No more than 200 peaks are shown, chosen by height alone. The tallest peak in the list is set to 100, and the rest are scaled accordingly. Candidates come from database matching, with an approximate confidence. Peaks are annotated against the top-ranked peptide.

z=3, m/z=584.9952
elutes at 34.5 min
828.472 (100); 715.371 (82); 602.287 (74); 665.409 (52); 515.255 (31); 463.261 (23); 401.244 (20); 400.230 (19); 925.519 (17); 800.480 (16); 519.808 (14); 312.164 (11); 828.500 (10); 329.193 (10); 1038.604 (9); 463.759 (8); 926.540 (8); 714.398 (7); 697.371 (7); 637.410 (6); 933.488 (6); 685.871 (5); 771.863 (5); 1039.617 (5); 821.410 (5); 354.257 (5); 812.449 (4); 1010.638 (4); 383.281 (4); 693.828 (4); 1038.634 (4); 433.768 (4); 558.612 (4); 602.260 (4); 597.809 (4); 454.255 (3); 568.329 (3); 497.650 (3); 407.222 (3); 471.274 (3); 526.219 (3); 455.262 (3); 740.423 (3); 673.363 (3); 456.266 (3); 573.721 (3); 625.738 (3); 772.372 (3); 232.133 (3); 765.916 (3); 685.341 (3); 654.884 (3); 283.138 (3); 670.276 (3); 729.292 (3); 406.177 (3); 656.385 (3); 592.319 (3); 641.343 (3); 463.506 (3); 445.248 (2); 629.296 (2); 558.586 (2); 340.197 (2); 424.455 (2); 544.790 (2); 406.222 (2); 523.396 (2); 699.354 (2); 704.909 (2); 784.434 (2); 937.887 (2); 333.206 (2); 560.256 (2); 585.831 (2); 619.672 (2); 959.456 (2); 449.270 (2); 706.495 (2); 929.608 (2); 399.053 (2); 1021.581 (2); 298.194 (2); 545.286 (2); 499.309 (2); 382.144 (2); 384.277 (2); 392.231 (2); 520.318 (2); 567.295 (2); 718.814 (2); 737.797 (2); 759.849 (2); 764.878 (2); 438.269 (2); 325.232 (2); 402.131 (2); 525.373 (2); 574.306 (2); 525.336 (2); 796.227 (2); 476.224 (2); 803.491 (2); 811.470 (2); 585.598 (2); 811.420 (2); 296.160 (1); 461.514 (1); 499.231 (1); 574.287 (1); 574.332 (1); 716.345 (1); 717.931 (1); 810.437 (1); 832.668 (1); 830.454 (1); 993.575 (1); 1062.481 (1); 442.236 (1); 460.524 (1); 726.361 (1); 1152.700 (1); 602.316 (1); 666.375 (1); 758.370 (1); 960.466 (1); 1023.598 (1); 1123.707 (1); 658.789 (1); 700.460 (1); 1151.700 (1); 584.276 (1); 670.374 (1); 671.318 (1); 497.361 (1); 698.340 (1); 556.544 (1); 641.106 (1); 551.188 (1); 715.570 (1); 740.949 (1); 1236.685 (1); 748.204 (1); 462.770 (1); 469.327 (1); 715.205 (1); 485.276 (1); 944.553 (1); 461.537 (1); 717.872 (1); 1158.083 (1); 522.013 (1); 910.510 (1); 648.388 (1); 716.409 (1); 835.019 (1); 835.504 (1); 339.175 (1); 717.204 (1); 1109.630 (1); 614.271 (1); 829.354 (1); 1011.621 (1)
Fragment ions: 329.19 is y3, 400.23 is y4, 515.26 is y5, 602.29 is y6, 715.37 is y7, 544.79 is y10++, 665.41 is b6, 333.21 is b6++, 828.47 is b7, 925.52 is b8, 463.26 is b8++, 1038.60 is b9, 519.81 is b9++, 1151.70 is b10, 312.16 is y3-NH3, 698.34 is y7-NH3, 810.44 is y8-H2O, 811.42 is y8-NH3, 648.39 is b6-NH3, 406.22 is b7-NH3++, 454.26 is b8-H2O++, 1021.58 is b9-NH3, 637.41 is a6, 800.48 is a7, 283.14 is internal PAN, 463.76 is b8++ isotope, 1152.70 is b10 isotope
Leading candidate: LIRPANYPILSDAPGR (99%)
Chemical formula: C79H129N23O22 | Explained intensity: 60% | Bonds covered: 8 of 15 | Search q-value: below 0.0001

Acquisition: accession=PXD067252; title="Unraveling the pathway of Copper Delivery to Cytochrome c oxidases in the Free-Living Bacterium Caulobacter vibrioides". The sample was taken from Caulobacter vibrioides NA1000. Digestion protease: trypsin. Data were collected on timsTOF Pro.